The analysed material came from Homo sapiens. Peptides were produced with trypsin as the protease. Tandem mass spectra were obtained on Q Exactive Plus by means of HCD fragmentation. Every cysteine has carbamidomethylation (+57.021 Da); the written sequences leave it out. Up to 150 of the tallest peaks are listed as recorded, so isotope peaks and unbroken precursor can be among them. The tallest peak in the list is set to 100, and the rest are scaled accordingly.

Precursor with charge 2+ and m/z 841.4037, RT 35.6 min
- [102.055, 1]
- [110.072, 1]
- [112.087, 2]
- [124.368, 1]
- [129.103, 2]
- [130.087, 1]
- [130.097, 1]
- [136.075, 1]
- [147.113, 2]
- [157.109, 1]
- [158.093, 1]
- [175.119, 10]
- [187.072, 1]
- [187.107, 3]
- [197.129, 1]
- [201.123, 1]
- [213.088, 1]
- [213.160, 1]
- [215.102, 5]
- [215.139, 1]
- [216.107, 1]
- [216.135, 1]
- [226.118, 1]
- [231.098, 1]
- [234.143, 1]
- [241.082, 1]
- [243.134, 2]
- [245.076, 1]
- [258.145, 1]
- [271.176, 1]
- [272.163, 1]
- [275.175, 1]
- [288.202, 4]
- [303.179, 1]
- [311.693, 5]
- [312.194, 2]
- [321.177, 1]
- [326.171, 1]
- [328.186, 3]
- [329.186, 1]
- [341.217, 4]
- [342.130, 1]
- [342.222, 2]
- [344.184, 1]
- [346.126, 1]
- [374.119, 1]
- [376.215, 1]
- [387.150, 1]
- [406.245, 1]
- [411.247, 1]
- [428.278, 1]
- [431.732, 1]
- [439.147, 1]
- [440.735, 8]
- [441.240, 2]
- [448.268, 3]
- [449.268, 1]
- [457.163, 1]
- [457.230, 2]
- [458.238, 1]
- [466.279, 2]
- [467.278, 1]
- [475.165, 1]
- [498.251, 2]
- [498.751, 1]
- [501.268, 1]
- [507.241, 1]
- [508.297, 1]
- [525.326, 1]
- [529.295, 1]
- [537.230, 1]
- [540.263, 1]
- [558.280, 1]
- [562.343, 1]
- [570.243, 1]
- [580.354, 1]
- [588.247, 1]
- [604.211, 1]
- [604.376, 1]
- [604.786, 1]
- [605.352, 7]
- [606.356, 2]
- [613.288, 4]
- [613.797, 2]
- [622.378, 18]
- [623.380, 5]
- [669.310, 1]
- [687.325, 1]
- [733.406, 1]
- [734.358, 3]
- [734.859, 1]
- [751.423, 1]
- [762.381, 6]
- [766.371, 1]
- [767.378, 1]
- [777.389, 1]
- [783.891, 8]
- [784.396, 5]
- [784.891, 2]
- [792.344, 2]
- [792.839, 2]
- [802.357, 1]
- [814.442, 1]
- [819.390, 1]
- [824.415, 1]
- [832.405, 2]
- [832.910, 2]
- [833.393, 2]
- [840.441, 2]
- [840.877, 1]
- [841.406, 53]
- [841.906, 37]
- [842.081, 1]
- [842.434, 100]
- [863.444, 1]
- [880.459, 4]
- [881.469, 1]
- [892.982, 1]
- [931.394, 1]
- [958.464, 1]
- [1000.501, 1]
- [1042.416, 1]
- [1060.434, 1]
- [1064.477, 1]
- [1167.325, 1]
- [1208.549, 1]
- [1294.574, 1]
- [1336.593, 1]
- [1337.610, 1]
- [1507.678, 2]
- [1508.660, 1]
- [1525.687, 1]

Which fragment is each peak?
y_1 +R (175.119) | y_3 +PR (428.278) | y_4 +P (525.326) | y_5 +P (622.378) | y_6 +E (751.423) | y_7 +E (880.459) | y_7++ (440.735) | y_8++ +D (498.251) | y_10++ +TE (613.288) | y_12++ +LE (734.358) | y_13++ +V (783.891) | b_2 +DV (215.102) | b_3 +L (328.186) | b_4 +E (457.230) | b_5 +T (558.280) | b_6 +E (687.325) | b_7 +D (802.357) | b_8 +E (931.394) | b_9 +E (1060.434) | b_13 (1507.678) | y_1-H2O (157.109) | y_1-NH3 (158.093) | y_3-NH3 (411.247) | y_4-NH3 (508.297) | y_5-NH3 (605.352) | y_6-H2O (733.406) | y_7-NH3 (863.444) | y_7-H2O++ (431.732) | y_10-NH3 (1208.549) | y_10-NH3++ (604.786) | y_11-H2O (1336.593) | y_11-NH3 (1337.610) | b_5-H2O (540.263) | b_6-H2O (669.310) | b_9-H2O (1042.416) | a_2 (187.107) | precursor-H2O++ (832.405) | precursor++ (841.406) | internal-ET-H2O (213.088) | internal-VL (213.160) | internal-LE-CO (215.139) | internal-ET (231.098) | internal-LE (243.134) | internal-ED (245.076) | internal-LET-H2O (326.171) | internal-LET (344.184) | internal-TED (346.126) | internal-EDE (374.119) | internal-PPPR (448.268) | internal-ETED (475.165) | immonium E (102.055) | immonium R-NH3 (112.087) | b_2 13C (216.107) | b_3 13C (329.186) | y_7++ 13C (441.240) | internal-PPPR 13C (449.268) | b_4 13C (458.238) | y_8++ 13C (498.751) | y_5-NH3 13C (606.356) | y_5 13C (623.380) | y_12++ 13C (734.859) | y_13++ 13C (784.396) | y_13++ 13C2 (784.891) | precursor-H2O++ 13C (832.910) | precursor++ 13C (841.906) | y_7 13C (881.469)

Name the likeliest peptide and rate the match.
DVLETEDEEPPPRR
Est. probability: 0.99
Other contenders: none found